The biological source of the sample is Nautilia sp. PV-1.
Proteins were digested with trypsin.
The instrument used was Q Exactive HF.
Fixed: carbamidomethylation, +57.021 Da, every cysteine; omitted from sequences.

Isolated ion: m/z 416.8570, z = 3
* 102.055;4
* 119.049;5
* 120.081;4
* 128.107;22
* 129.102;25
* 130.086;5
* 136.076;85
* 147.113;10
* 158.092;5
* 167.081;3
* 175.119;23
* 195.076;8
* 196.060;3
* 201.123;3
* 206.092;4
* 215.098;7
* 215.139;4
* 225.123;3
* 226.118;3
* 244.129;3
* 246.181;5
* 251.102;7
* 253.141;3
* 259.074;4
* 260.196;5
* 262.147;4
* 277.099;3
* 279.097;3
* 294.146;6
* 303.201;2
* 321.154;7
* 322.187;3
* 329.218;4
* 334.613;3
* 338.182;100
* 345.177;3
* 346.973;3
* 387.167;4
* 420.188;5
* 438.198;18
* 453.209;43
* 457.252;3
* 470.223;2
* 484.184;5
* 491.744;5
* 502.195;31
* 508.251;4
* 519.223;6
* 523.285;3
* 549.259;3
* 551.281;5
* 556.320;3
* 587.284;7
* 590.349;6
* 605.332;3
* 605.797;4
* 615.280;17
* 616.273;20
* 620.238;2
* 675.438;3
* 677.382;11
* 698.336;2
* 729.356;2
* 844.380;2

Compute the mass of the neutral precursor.
Evaluating 3 × (m/z − 1.00728) gives 1247.549 Da.

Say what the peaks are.
175.12 (y1); 338.18 (y2); 453.21 (y3); 616.27 (y4); 729.36 (y5); 844.38 (y6); 158.09 (y1-NH3); 321.15 (y2-NH3); 259.07 (b2-H2O); 387.17 (b3-H2O); 502.20 (b4-H2O); 615.28 (b5-H2O); 102.06 (a1); 244.13 (int KD); 251.10 (int YD-CO); 279.10 (int YD); 136.08 (Imm-Y)

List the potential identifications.
EM(+15.99)KDIYDYR
P(correct): 0.99

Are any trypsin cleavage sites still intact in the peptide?
1 missed: after K3.

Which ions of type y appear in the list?
y1, y2, y3, y4, y5 and y6.